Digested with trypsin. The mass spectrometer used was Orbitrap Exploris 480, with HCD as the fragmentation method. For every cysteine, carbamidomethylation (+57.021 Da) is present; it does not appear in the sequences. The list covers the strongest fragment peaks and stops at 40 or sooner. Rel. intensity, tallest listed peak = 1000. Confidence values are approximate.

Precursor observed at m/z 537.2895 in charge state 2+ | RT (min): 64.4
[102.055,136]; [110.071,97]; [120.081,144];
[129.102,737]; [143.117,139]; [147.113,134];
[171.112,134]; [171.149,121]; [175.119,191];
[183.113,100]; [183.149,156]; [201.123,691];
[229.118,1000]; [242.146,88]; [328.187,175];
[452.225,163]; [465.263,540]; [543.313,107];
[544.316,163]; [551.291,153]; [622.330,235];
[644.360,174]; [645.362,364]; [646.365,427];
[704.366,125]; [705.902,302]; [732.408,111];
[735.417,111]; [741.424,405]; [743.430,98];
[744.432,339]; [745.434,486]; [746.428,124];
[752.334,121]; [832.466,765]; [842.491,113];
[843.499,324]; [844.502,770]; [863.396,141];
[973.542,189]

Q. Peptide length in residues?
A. It contains 11 residues.

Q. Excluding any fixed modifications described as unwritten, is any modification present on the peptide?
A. No modification to report.

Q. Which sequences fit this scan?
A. SGPPLAVGYGR
Confidence: 99%

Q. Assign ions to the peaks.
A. {"175.119": "y1", "452.225": "y4", "465.263": "y9^2", "551.291": "y5", "622.330": "y6", "735.417": "y7", "832.466": "y8"}
Apparently also in the isolation window: VEVVTGPLEK, charge 2, m/z 535.81; its peaks: y1 147.113, b2 229.118, b3 328.187, y5 543.313, y6 644.360, y7 743.430, y8 842.491